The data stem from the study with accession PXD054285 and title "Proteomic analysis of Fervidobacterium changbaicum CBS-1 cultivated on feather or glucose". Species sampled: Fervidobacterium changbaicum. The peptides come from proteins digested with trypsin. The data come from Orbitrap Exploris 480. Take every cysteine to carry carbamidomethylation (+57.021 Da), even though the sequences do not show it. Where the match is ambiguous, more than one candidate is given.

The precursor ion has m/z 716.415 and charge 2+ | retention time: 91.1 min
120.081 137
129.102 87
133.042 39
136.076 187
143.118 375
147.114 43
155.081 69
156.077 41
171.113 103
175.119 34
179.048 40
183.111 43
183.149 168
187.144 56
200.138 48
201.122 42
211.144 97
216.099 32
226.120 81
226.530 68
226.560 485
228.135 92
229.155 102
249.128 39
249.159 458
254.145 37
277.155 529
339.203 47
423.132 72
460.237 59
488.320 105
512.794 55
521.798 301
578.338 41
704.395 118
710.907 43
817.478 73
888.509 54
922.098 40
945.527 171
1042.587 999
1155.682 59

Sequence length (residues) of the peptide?
13 residues.

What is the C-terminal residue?
Residue: arginine (R).

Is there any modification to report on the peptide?
The answer is no.

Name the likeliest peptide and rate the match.
IYIPGALTDSILR
Probability: 99%

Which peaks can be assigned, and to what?
* 136.076 = immonium Y
* 155.081 = int(PG)
* 175.119 = y1
* 183.111 = int(SI-H2O)
* 183.149 = int(IP-CO)
* 201.122 = int(SI)
* 211.144 = int(IP)
* 226.120 = int(PGA)
* 249.159 = a2
* 277.155 = b2
* 339.203 = int(IPGA)
* 488.320 = y4
* 512.794 = y10-H2O 2+
* 521.798 = y10 2+
* 578.338 = y11 2+
* 704.395 = y6
* 817.478 = y7
* 888.509 = y8
* 945.527 = y9
* 1042.587 = y10
* 1155.682 = y11

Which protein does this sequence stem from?
Uncharacterized protein (CBS1_00020, A0AAE6CET3), residues 261 to 273.

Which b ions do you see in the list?
b2.